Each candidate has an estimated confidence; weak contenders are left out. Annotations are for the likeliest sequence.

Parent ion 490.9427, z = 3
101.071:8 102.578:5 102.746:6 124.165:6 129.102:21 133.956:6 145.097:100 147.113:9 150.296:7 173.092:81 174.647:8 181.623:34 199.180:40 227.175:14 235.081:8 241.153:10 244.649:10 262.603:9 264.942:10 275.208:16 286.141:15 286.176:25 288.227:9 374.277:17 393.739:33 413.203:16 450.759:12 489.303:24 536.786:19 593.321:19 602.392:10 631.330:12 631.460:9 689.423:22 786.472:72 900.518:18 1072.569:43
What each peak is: 147.113 -> y1, 275.208 -> y2, 374.277 -> y3, 489.303 -> y4, 602.392 -> y5, 689.423 -> y6, 786.472 -> y7, 393.739 -> y7(2+), 900.518 -> y8, 450.759 -> y8(2+), 1072.569 -> y10, 536.786 -> y10(2+), 593.321 -> y11(2+), 173.092 -> b2, 286.176 -> b3, 129.102 -> y1-H2O, 145.097 -> a2, 199.180 -> LL-CO internal, 227.175 -> LL internal, 286.141 -> LGD internal, 413.203 -> PSID internal
Top candidate: TALLGDNPSIDVKK - 0.99
Mods: none
Chemical formula: C64H111N17O22
Error: -1.8 ppm
Intensity explained: 80%
Bonds covered: 11 of 13
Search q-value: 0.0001
Cleavage: one end was not made by the enzyme
Residues the ladder does not order: T1-A2, G5-D6

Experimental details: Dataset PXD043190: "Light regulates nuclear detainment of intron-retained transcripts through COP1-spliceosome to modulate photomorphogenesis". The sample under study is from Arabidopsis thaliana. Experimental condition: genotype: DCS1 overexpression (YFP tag); treatment: immunoprecipitation bait DCS1 (YFP tag). Protein digestion was performed with trypsin. MS2 spectra: HCD, acquired on Orbitrap Fusion.